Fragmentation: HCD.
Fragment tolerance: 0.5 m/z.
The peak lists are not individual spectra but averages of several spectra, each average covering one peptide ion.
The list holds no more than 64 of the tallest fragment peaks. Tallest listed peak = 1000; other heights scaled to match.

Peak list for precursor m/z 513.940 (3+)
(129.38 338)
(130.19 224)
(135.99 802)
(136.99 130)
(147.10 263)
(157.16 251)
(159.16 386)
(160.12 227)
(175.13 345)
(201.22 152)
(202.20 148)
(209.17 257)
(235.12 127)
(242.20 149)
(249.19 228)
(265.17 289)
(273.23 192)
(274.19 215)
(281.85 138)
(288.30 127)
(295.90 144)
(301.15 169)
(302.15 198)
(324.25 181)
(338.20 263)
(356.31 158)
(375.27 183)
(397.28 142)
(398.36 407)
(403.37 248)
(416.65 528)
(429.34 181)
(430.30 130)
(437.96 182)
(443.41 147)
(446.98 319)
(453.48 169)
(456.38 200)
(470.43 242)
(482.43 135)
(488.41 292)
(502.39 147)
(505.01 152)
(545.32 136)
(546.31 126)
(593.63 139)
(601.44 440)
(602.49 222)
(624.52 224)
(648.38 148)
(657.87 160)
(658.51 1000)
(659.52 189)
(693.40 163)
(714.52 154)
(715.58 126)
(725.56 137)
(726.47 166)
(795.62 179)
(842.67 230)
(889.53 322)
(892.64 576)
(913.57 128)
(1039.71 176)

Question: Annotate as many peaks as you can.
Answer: 175.13 -> y(1)+ +R, 274.19 -> y(2)+ +V, 375.27 -> y(3)+ +T, 488.41 -> y(4)+ +L, 601.44 -> y(5)+ +L, 658.51 -> y(6)+ +G, 795.62 -> y(7)+ +H, 398.36 -> y(7)++, 892.64 -> y(8)+ +P, 446.98 -> y(8)++, 1039.71 -> y(9)+ +F, 624.52 -> y(11)++ +HA, 416.65 -> y(11)+++, 648.38 -> b(5)+, 157.16 -> y(1)-H2O+, 265.17 -> a(2)+, 470.43 -> b(8)++ or y(4)-H2O+, 135.99 -> imm(Y), 602.49 -> y(5)+ 13C, 659.52 -> y(6)+ 13C

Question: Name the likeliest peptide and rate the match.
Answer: YEHAFPHGLLTVR [99%]

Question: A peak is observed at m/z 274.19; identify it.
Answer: The signal at m/z 274.19 corresponds to y(2)+, namely the last 2 residues (VR), charge 1+.

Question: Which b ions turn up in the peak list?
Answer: b5.

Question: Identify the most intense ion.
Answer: The peak at m/z 658.51 is y(6)+: the last 6 residues (GLLTVR), charge 1+.